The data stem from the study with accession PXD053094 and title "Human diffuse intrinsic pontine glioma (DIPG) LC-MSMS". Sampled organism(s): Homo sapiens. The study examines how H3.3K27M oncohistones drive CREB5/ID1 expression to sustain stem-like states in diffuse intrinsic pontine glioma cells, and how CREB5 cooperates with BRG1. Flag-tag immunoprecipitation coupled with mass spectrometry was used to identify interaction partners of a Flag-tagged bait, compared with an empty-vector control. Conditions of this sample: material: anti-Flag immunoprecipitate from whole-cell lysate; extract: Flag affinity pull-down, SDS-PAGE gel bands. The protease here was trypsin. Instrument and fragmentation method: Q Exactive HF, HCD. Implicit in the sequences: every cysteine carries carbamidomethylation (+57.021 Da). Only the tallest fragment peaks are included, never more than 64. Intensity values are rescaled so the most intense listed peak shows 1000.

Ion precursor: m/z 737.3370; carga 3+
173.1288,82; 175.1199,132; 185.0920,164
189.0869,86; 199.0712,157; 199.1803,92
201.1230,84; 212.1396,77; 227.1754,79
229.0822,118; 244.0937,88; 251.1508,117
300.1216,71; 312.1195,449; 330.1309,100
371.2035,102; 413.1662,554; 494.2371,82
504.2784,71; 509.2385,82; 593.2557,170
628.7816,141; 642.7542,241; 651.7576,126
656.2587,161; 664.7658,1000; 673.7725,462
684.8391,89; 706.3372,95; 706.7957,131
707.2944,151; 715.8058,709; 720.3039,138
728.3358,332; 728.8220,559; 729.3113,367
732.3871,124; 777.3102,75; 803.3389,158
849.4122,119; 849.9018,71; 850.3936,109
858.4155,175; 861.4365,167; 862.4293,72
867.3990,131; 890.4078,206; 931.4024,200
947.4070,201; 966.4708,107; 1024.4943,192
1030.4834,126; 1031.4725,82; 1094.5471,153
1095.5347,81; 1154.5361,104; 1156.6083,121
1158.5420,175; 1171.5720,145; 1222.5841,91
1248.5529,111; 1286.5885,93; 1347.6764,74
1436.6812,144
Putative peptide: [+42.0106]-ADTTPNGPQGAGAVQFM[+15.9949]M[+15.9949]TNK
Chance of being right: 0.90
PTMs: acetylation on the N-terminus, oxidation on M17 and oxidation on M18
Chemical formula: C91H144N26O34S2
Monoisotopic mass: 2208.9780 Da
Intensity explained: 25%
Bonds covered: 9 of 20
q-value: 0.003
Protein: Transmembrane protein 33 (TMEM33, P57088)
Taxon: Homo sapiens
Peak labels:
173.1288,82 <?>; 175.1199,132 <?>; 185.0920,164 <?>
189.0869,86 <?>; 199.0712,157 <?>; 199.1803,92 <?>
201.1230,84 <?>; 212.1396,77 <?>; 227.1754,79 <?>
229.0822,118 <b2>; 244.0937,88 <?>; 251.1508,117 <?>
300.1216,71 <?>; 312.1195,449 <b3-H2O>; 330.1309,100 <b3>
371.2035,102 <?>; 413.1662,554 <b4-H2O>; 494.2371,82 <internal-PNGPQ>
504.2784,71 <?>; 509.2385,82 <y4>; 593.2557,170 <?>
628.7816,141 <?>; 642.7542,241 <?>; 651.7576,126 <?>
656.2587,161 <?>; 664.7658,1000 <?>; 673.7725,462 <?>
684.8391,89 <?>; 706.3372,95 <?>; 706.7957,131 <?>
707.2944,151 <?>; 715.8058,709 <?>; 720.3039,138 <?>
728.3358,332 <?>; 728.8220,559 <?>; 729.3113,367 <?>
732.3871,124 <?>; 777.3102,75 <?>; 803.3389,158 <y6>
849.4122,119 <?>; 849.9018,71 <?>; 850.3936,109 <?>
858.4155,175 <y17-CH4SO++>; 861.4365,167 <?>; 862.4293,72 <?>
867.3990,131 <y7-CH4SO>; 890.4078,206 <y17++>; 931.4024,200 <y7>
947.4070,201 <?>; 966.4708,107 <y8-CH4SO>; 1024.4943,192 <?>
1030.4834,126 <y8>; 1031.4725,82 <?>; 1094.5471,153 <?>
1095.5347,81 <?>; 1154.5361,104 <?>; 1156.6083,121 <?>
1158.5420,175 <y10>; 1171.5720,145 <?>; 1222.5841,91 <y12-CH4SO>
1248.5529,111 <?>; 1286.5885,93 <y12>; 1347.6764,74 <?>
1436.6812,144 <?>